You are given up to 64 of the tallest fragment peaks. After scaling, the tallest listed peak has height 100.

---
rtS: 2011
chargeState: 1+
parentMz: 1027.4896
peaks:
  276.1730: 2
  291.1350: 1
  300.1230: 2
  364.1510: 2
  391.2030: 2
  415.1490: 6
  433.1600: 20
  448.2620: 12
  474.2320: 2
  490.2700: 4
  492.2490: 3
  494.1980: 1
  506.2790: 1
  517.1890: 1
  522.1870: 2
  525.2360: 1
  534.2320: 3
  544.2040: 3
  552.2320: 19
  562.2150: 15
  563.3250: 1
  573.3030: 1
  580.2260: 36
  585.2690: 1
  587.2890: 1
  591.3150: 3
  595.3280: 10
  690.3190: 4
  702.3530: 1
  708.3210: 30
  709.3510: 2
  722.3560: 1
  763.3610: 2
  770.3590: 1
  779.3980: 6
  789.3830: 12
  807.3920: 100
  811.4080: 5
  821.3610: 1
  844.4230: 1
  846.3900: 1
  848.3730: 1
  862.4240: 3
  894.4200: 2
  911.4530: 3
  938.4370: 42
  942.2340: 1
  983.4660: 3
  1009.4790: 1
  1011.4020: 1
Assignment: SETDFKVMA (very high, 99%)
Elemental formula: C44H70N10O16S; Error: +12.8 ppm; Explained intensity: 87%; Neutral mass: 1026.482 Da; Order not shown by the fragments: S1-E2, T3-D4
Fragment assignments: 807.3920 b7; 938.4370 b8; 580.2260 b5; 708.3210 b6; 433.1600 b4; 552.2320 a5; 562.2150 b5-H2O; 789.3830 b7-H2O; 448.2620 y4; 595.3280 y5; 779.3980 a7; 415.1490 b4-H2O; 811.4080 y7; 690.3190 b6-H2O; 490.2700 int. DFKV; 492.2490 int. TDFK; 276.1730 int. FK; 391.2030 int. DFK; 364.1510 int. TDF; 1009.4790 prec-H2O; 506.2790 int. FKVM

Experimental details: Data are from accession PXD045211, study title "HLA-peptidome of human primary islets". Species: Homo sapiens. Experimental condition: material: pancreatic islets; clinical group: non-diabetic donor; treatment: none (untreated); extract: HLA class I-bound peptides (W6/32 immunoprecipitation). The workflow contained no protease digestion step. MS/MS acquired on timsTOF SCP.